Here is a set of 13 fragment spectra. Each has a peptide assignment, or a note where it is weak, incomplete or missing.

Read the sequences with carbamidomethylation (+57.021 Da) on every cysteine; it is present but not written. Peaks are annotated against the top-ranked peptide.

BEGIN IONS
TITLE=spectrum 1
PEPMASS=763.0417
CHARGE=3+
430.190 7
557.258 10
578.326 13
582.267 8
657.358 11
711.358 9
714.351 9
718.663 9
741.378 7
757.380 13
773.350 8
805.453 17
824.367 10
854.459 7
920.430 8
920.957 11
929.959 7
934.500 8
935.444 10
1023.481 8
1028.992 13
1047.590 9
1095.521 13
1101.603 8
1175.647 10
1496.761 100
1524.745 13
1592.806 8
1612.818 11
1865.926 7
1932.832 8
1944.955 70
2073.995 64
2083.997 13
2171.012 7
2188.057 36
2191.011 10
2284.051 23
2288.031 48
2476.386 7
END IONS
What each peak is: 578.326 = y5, 805.453 = y7 +NI, 934.500 = y8 +E, 1047.590 = y9 +L, 1175.647 = y10 +Q, 1944.955 = y16, 2073.995 = y17 +E, 2188.057 = y18 +N, 430.190 = b4, 773.350 = b7 +TQN, 1496.761 = y12-H2O, 920.957 = y15-NH3++, 1028.992 = y17-NH3++, 2171.012 = y18-NH3, 757.380 = prec-NH3+++
Candidates: {"VNESTQNW[+15.9949]HQLENIGNFIK": "moderate, 65%"}

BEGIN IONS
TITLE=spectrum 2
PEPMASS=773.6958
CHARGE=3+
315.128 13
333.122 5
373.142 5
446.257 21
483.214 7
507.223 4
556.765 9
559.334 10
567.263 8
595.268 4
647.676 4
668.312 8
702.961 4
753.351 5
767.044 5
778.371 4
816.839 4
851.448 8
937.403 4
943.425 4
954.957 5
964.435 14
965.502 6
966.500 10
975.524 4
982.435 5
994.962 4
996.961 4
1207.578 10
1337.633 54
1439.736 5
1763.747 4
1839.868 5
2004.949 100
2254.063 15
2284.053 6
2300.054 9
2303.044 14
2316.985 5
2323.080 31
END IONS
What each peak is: 446.257 = y4, 559.334 = y5 +L, 851.448 = y7 +YE, 965.502 = y8 +N, 556.765 = y9++ +M[+15.9949], 1337.633 = y12 +PGA, 2004.949 = y18, 315.128 = b3 +EGQ, 483.214 = b5 +PA, 982.435 = b9, 937.403 = b17++, 964.435 = b9-H2O, 595.268 = b12-H2O++, 333.122 = int(AM[+15.9949]N), 567.263 = int(PAFHN), 668.312 = int(PAFHNT)
Candidates: {"EGQPAFHNTPGAM[+15.9949]NYELPTTK": "moderate, 65%", "EGQPAFHNTP[+15.9949]GAMNYELPTTK": "very low, 20%"}
Same sequence; the site is what is uncertain.

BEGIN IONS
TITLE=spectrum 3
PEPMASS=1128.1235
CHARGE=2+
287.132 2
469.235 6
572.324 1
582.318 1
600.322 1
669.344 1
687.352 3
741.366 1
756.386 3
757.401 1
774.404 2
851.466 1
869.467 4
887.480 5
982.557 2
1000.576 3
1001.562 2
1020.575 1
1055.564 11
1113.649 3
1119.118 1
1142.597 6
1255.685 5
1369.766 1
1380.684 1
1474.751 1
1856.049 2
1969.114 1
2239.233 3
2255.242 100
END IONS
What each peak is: 572.324 = y4, 687.352 = y5 +D, 1055.564 = y9, 1142.597 = y10 +S, 1255.685 = y11 +L, 1856.049 = y17, 1969.114 = y18 +I, 1020.575 = y19++ +A, 287.132 = b4, 774.404 = b9, 887.480 = b10 +L, 1000.576 = b11 +I, 1113.649 = b12 +L, 741.366 = y6-NH3, 469.235 = b6-H2O, 582.318 = b7-H2O, 669.344 = b8-H2O, 756.386 = b9-H2O, 869.467 = b10-H2O, 982.557 = b11-H2O, 1119.118 = prec-H2O++, 2255.242 = prec
Candidates: {"SAGAISISSLILSPLSADLFHR": "high, 90%"}
Precursor mass error: +0.1 ppm
Residues the ladder does not order: S1-G3, S6-S9, P14-A17, L19-R22

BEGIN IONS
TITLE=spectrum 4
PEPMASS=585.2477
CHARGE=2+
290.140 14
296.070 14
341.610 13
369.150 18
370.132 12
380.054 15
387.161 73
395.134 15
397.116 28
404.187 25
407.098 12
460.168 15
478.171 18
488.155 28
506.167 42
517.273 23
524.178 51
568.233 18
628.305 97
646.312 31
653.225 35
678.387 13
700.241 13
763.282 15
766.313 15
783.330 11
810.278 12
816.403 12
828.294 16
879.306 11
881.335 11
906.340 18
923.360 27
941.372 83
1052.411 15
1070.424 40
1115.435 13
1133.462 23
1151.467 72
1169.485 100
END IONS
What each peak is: nothing assigned
Candidates: unidentified

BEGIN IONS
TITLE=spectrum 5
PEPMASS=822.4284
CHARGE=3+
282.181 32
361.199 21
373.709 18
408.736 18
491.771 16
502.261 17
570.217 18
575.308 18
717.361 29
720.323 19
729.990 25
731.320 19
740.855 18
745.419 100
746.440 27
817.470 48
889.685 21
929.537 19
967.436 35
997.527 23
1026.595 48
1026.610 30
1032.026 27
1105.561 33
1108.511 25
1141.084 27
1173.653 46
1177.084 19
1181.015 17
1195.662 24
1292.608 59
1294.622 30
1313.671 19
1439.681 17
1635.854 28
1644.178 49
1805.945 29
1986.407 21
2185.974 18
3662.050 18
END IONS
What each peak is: 745.419 = y7, 408.736 = y8++ +A, 929.537 = y9 +L, 1026.595 = y10 +P, 1173.653 = y11 +F, 1635.854 = y15, 1805.945 = y17 +AV, 1032.026 = y20++ +ADA, 1105.561 = y21++ +F, 1141.084 = y22++ +A, 967.436 = b10, 1292.608 = b13 +PID, 1439.681 = b14 +F, 282.181 = int(PLA)
Candidates: {"IAAFADAAVDPIDFPLAPAYAVPK with a sodium ion in place of a proton (+21.982 Da); the site is not settled": "low, 40%"}

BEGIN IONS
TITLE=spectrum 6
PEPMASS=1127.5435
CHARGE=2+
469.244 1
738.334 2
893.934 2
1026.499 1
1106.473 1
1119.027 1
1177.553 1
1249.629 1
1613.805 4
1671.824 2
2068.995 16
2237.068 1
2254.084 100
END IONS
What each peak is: 1249.629 = y13, 1613.805 = y17, 2068.995 = y22, 469.244 = b5, 738.334 = b8 +DGP, 1026.499 = y22-NH3++, 1119.027 = prec-NH3++, 2254.084 = prec
Candidates: {"GQP[+15.9949]GIDGPP[+15.9949]GPP[+15.9949]GPP[+15.9949]GP[+15.9949]PGSP[+15.9949]GLR": "very low, 10%", "GQP[+15.9949]GIDGPP[+15.9949]GPP[+15.9949]GPPGP[+15.9949]P[+15.9949]GSP[+15.9949]GLR": "very low, 10%", "GQP[+15.9949]GIDGPP[+15.9949]GPP[+15.9949]GP[+15.9949]PGPP[+15.9949]GSP[+15.9949]GLR": "very low, 10%", "GQP[+15.9949]GIDGPP[+15.9949]GPP[+15.9949]GP[+15.9949]P[+15.9949]GPPGSP[+15.9949]GLR": "very low, 10%"}
Same sequence; the site is what is uncertain.

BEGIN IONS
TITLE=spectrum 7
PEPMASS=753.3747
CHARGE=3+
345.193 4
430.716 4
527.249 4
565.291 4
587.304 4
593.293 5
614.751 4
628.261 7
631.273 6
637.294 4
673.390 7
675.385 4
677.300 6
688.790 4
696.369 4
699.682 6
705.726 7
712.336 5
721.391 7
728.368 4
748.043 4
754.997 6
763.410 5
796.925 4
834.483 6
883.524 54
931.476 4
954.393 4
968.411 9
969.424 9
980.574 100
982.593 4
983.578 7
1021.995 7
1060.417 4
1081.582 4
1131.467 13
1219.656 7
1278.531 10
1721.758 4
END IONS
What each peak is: 673.390 = y6, 883.524 = y8 +PL, 980.574 = y9 +P, 968.411 = b8, 1131.467 = b9 +Y, 1278.531 = b10 +F
Candidates: {"SEAEHWLDYFPPLAVQDLK": "high, 90%"}
Precursor mass error: -1.4 ppm
Residues the ladder does not order: S1-D8, P12-L13, A14-K19

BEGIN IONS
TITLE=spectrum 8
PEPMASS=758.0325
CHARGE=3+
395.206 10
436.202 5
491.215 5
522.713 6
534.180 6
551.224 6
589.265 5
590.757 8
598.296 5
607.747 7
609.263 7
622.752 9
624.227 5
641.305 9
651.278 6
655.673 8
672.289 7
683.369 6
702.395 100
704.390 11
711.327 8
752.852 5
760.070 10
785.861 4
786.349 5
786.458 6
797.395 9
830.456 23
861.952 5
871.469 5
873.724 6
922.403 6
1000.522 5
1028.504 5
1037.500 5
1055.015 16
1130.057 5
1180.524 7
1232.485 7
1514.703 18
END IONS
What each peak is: 395.206 = y3 +YGR, 702.395 = y6 +PPL, 830.456 = y7 +Q, 534.180 = b4, 622.752 = b11++, 672.289 = b12++ +V, 785.861 = b14++ +VQ
Candidates: {"W[+31.9898]AEDPHSQGGFVVQPPLYGR": "very low, 35%"}

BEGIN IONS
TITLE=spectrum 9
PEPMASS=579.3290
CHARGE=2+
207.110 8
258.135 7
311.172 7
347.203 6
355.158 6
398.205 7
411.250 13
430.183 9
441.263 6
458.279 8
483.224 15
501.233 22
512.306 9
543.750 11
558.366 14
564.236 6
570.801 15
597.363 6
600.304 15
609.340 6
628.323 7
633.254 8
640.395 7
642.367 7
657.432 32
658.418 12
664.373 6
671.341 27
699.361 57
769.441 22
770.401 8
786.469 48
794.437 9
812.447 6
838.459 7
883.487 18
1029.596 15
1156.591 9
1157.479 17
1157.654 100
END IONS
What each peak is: 558.366 = y5, 657.432 = y6 +V, 786.469 = y7 +E, 1029.596 = y9 +DK, 501.233 = b5, 600.304 = b6 +V, 699.361 = b7 +V, 812.447 = b8 +I, 883.487 = b9 +A, 640.395 = y6-NH3, 769.441 = y7-NH3, 355.158 = b4-NH3, 483.224 = b5-H2O, 794.437 = b8-H2O, 1157.654 = prec
Candidates: {"AGDKEVVIAQK": "very high, 99%"}
Precursor mass error: -1.5 ppm
Residues the ladder does not order: A1-G2, D3-K4, Q10-K11

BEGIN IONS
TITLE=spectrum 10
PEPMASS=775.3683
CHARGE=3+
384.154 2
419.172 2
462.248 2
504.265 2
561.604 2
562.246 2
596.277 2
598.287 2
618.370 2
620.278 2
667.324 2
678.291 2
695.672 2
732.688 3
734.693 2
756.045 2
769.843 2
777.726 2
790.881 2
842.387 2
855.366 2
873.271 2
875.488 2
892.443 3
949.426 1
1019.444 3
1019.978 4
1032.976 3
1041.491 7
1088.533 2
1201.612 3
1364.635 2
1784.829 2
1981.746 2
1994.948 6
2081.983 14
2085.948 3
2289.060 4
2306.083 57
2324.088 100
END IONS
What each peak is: 1088.533 = y9, 1201.612 = y10 +L, 790.881 = y13++ +LLD[+37.9469], 949.426 = y16++ +DTT, 1994.948 = y17 +P, 2081.983 = y18 +S, 1041.491 = y18++, 1364.635 = b12, 1032.976 = y18-NH3++, 2324.088 = prec
Candidates: {"EISPDTTLLDLQNNDISELR plus a calcium ion in place of two protons (+37.947 Da), site not determined": "low, 40%"}

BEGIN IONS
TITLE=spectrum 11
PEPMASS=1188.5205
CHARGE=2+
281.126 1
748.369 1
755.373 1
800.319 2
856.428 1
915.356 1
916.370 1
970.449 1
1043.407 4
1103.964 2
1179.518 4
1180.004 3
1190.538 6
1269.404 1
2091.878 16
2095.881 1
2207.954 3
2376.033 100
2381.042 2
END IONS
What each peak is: 800.319 = y7, 915.356 = y8 +D, 1043.407 = y9 +Q, 2091.878 = y19, 970.449 = b10, 1179.518 = prec-H2O++, 1180.004 = prec-NH3++, 2376.033 = prec
Candidates: {"VANPSGN[+0.9840]LTDTYVQDCGDGTYK": "low, 50%"}

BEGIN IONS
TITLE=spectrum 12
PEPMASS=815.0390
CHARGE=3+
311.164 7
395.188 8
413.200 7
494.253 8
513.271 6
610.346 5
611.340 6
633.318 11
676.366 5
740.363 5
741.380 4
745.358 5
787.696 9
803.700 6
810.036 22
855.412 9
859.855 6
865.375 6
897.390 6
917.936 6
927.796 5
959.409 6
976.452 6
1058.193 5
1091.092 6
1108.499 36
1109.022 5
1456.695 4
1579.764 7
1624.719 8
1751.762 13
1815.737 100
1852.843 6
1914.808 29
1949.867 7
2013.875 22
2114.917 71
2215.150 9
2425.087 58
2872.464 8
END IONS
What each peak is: 740.363 = y6, 855.412 = y7 +D, 859.855 = y15++, 1815.737 = y16 +P, 1914.808 = y17 +V, 2013.875 = y18 +V, 2114.917 = y19 +T, 1949.867 = y18-CH4SO, 413.200 = b4-NH3, 610.346 = b6-H2O, 611.340 = b6-NH3
Candidates: {"QTVTVVPGGCFFASDDSFAM[+15.9949]IR with a sodium ion in place of a proton (+21.982 Da) (unlocalised)": "low, 40%"}

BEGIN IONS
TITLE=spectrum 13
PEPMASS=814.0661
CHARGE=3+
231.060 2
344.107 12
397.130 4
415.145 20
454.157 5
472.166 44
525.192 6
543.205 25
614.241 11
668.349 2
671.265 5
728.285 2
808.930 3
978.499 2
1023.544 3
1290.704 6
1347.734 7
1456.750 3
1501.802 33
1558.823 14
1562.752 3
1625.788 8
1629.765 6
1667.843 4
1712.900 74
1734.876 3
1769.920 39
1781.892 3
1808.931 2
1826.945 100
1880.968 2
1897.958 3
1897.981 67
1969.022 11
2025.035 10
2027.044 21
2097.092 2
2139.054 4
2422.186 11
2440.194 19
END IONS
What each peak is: nothing assigned
Candidates: none found

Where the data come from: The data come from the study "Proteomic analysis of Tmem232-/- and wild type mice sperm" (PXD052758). Sample origin: Mus musculus. Digestion enzyme: trypsin. Run on timsTOF Pro. Charge deconvolution was applied to those fragments whose charge was readable.